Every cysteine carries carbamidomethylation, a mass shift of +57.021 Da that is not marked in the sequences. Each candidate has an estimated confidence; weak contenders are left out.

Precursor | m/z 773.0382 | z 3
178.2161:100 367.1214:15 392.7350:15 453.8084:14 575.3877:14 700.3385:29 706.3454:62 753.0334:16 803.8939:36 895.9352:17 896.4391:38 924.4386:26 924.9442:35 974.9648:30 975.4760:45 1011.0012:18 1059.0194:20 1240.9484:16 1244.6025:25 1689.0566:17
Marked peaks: 706.3454 = y19^3 | 803.8939 = y13^2 | 895.9352 = y15^2 | 924.4386 = y16^2 | 924.9442 = y16^2+i | 974.9648 = y17^2 | 1059.0194 = y19^2 | 1244.6025 = y10
Top hit: EAPATGPSPQHPQK[GG]MDGELGR
Probability: 0.90
Modified residues: a diglycine remnant of ubiquitin on K14; Molecular formula: C96H153N31O34S; Matched intensity: 43%

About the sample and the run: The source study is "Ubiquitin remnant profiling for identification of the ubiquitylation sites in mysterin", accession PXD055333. Sample species: Homo sapiens. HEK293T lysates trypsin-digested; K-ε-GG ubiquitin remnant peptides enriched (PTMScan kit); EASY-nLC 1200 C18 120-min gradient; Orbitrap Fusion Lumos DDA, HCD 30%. Conditions of this sample: strain: HEK293T; material: cells; genotype: mysterin RING finger mutant (H4014N) overexpression; extract: K-ε-GG ubiquitin remnant peptide enrichment. Enzyme: trypsin. Note that the data were acquired on Orbitrap Fusion Lumos with HCD fragmentation.